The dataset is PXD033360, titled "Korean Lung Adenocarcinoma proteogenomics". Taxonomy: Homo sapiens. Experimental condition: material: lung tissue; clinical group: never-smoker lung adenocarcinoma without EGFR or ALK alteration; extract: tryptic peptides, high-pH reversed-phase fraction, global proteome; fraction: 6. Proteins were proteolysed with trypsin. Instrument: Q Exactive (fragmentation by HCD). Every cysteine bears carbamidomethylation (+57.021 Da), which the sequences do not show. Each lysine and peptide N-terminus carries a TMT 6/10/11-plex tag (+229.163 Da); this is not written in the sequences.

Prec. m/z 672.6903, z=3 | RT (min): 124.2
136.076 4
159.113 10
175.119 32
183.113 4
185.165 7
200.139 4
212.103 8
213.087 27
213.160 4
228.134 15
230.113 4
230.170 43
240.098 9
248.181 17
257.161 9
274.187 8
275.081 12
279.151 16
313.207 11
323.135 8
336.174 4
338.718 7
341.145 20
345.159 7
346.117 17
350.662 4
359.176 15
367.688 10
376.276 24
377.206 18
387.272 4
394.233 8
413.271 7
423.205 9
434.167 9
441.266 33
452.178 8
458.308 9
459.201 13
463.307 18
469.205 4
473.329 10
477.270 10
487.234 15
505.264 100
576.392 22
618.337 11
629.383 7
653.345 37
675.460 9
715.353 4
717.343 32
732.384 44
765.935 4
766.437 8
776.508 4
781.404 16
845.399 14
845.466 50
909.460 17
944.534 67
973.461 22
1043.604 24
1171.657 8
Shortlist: {"M(+15.99)QPDQQVVINCAIVR": "99%"}
PTMs: oxidation on M1
Elemental formula: C82[13C]4H147N24[15N]O26S2
Calculated mass: 2015.0495 Da
Precursor mass error: -0.2 ppm
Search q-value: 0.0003
Precursor neutral mass: 2015.049 Da
Stretches of unproven order: P3-D4
Annotated peaks:
- 505.264: b2
- 944.534: y8
- 845.466: y7
- 732.384: y6
- 230.170: whole tag
- 653.345: b4-CH4SO
- 441.266: b2-CH4SO
- 175.119: y1
- 717.343: b4
- 213.087: int PD
- 1043.604: y9
- 973.461: b6
- 341.145: int QPD
- 377.206: b1
- 346.117: int NCA
- 909.460: b6-CH4SO
- 781.404: b5-CH4SO
- 228.134: int QV
- 487.234: int VINC
- 845.399: b5
- 459.201: int INCA
- 275.081: int NC
- 618.337: y5
- 477.270: a2
- 257.161: y2-NH3
- 458.308: y4
- 1171.657: y10
- 274.187: y2
- 185.165: int VI-CO
- 345.159: int CAI
- 715.353: y6-NH3
- 387.272: y3
- 469.205: int QPDQ
- 213.160: int VI
- 200.139: int QV-CO